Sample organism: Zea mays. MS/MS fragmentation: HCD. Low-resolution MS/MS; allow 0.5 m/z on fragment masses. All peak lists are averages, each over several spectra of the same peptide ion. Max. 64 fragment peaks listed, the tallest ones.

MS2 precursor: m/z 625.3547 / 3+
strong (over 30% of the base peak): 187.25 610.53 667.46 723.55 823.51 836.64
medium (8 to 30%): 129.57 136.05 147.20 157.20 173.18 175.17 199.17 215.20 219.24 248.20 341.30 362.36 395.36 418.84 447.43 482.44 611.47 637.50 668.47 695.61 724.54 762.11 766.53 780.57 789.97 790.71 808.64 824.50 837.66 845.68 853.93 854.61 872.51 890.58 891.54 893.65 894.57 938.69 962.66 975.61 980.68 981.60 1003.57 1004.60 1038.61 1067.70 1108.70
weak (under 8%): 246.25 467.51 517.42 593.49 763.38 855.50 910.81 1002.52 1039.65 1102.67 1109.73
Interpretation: AIRPTALIGSAGVGQSFTK
Confidence in the match: secure
Mods: none; Calculated mass: 1873.0421 Da; Bond coverage: 12 of 18
Explained peaks: y1 = 147.20 | a2 = 157.20 | y2 = 248.20 | b3 = 341.30 | b7++ = 362.36 | y3 = 395.36 | b8++ = 418.84 | b9++ = 447.43 | b11-H2O++ = 517.42 | b6 or y5 = 610.53 | y6 = 667.46 | b7 = 723.55 | b7 isotope = 724.54 | y7 = 766.53 | a8 = 808.64 | y8 = 823.51 | y8 isotope = 824.50 | b8 = 836.64 | b8 isotope = 837.66 | y17++ = 845.68 | b9 = 893.65 | y9 = 894.57 | b10-H2O = 962.66 | b10 = 980.68 | y10 = 981.60 | y11 = 1038.61 | y11 isotope = 1039.65 | b12 = 1108.70 | b12 isotope = 1109.73